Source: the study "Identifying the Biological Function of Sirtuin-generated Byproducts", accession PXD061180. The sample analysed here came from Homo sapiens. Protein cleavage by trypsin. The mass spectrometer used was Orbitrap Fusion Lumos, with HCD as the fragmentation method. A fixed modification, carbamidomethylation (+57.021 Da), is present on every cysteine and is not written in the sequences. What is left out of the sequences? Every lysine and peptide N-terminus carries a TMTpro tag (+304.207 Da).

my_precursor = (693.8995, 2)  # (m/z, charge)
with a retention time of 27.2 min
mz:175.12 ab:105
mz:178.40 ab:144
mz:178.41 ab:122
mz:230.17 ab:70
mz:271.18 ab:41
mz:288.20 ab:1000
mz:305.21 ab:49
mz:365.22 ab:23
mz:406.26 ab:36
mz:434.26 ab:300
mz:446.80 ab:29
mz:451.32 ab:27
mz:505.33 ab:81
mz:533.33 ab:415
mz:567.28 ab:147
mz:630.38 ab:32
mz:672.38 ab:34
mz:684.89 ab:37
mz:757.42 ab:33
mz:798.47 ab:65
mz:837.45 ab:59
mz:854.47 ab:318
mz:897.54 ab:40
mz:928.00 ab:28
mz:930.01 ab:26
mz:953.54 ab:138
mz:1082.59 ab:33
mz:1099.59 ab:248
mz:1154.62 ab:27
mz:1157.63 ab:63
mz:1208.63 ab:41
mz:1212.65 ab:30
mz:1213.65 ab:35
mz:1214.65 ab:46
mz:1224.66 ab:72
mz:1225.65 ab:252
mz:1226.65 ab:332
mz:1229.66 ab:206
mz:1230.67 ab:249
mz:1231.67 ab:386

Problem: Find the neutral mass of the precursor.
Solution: 1385.784 Da, calculated as (m/z − 1.00728) × 2.

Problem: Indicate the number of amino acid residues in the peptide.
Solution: 10 residues in total.

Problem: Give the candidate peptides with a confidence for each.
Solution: EVPPAVSDIR
Probability: 0.99

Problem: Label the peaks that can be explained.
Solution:
* 175.12 = y1
* 288.20 = y2
* 757.42 = y7
* 854.47 = y8
* 953.54 = y9
* 434.26 = b1
* 533.33 = b2
* 630.38 = b3
* 798.47 = b5
* 897.54 = b6
* 1099.59 = b8
* 271.18 = y2-NH3
* 837.45 = y8-NH3
* 406.26 = a1
* 505.33 = a2
* 684.89 = precursor-H2O 2+
* 365.22 = internal VPPA
* 567.28 = internal PPAVSD
* 305.21 = tag ion